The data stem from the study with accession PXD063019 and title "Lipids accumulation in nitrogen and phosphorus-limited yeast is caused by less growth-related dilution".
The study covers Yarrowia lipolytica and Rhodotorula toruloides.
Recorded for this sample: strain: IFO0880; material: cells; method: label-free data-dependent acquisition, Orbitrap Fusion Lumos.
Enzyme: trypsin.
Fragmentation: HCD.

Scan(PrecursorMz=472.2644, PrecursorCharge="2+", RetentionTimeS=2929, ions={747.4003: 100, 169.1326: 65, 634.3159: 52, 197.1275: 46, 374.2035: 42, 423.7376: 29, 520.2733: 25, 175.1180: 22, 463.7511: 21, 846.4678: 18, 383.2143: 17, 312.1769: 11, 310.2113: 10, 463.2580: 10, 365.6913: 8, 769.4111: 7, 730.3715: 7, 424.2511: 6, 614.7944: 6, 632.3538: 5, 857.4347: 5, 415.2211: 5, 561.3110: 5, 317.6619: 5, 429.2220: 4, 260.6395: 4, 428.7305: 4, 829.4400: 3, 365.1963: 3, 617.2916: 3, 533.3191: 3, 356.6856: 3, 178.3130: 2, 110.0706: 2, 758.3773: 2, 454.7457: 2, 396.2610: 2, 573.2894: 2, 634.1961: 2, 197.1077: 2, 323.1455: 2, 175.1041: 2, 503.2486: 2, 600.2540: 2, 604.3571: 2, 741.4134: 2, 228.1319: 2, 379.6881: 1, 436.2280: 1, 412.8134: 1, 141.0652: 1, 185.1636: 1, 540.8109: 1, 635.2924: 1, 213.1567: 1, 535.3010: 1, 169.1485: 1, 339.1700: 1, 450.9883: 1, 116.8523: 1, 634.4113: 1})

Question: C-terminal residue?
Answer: Arginine [R].

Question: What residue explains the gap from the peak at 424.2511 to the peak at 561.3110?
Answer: Observed 137.0599, residue mass 137.0589, matched to histidine (H).

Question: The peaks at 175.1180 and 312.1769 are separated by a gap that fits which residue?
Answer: Gap 137.0589: histidine (H), residue mass 137.0589.

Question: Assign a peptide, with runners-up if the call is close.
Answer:
  PVLNHAHR - almost certain

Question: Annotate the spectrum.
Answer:
175.12: y1
312.18: y2
383.21: y3
520.27: y4
260.64: y4++
634.32: y5
317.66: y5++
747.40: y6
374.20: y6++
846.47: y7
423.74: y7++
197.13: b2
310.21: b3
424.25: b4
561.31: b5
632.35: b6
769.41: b7
503.25: y4-NH3
617.29: y5-NH3
730.37: y6-NH3
365.69: y6-NH3++
829.44: y7-NH3
415.22: y7-NH3++
169.13: a2
396.26: a4
533.32: a5
604.36: a6
741.41: a7
463.26: precursor-H2O++
463.75: precursor-NH3++
228.13: int. LN
323.15: int. NHA
436.23: int. LNHA
110.07: immonium H

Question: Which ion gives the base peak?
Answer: m/z 747.4003 represents y6, namely the last 6 residues (LNHAHR), charge 1+.

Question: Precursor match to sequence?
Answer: That is an error of -0.6 ppm, since the calculated m/z is 472.2647.

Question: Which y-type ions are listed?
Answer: y1, y2, y3, y4, y5, y6 and y7.